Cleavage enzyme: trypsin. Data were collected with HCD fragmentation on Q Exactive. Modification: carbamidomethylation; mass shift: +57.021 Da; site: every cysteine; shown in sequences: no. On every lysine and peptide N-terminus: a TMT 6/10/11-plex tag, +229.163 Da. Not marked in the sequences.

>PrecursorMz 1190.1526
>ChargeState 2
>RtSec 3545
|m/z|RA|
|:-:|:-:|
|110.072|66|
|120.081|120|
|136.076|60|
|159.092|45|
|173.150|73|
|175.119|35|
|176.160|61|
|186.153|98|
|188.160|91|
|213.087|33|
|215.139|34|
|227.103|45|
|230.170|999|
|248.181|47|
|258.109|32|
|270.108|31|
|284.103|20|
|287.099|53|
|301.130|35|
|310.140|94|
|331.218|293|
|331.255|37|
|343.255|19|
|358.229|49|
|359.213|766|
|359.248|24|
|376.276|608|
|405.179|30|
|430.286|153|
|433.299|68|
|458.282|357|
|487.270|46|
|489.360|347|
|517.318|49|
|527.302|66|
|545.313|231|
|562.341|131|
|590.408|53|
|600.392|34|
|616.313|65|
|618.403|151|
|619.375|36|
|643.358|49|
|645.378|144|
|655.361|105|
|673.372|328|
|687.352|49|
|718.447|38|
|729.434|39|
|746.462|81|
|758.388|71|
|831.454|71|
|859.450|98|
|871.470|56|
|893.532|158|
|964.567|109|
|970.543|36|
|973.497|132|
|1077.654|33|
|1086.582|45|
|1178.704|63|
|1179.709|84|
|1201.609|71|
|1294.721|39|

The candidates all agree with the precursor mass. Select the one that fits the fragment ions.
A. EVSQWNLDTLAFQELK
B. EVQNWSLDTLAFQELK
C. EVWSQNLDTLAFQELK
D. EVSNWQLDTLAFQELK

A, peptide EVSQWNLDTLAFQELK.

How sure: 99%
Identified fragments: 376.276 [y1], 489.360 [y2], 618.403 [y3], 746.462 [y4], 893.532 [y5], 964.567 [y6], 1077.654 [y7], 1178.704 [y8], 359.213 [b1], 458.282 [b2], 545.313 [b3], 673.372 [b4], 859.450 [b5], 973.497 [b6], 1086.582 [b7], 1201.609 [b8], 359.248 [y1-NH3], 600.392 [y3-H2O], 729.434 [y4-NH3], 527.302 [b3-H2O], 655.361 [b4-H2O], 331.218 [a1], 430.286 [a2], 517.318 [a3], 645.378 [a4], 831.454 [a5], 215.139 [int. TL], 258.109 [int. QE], 301.130 [int. WN], 405.179 [int. FQE], 120.081 [imm. F], 159.092 [imm. W], 230.170 [tag ion], 1179.709 [y8 iso1]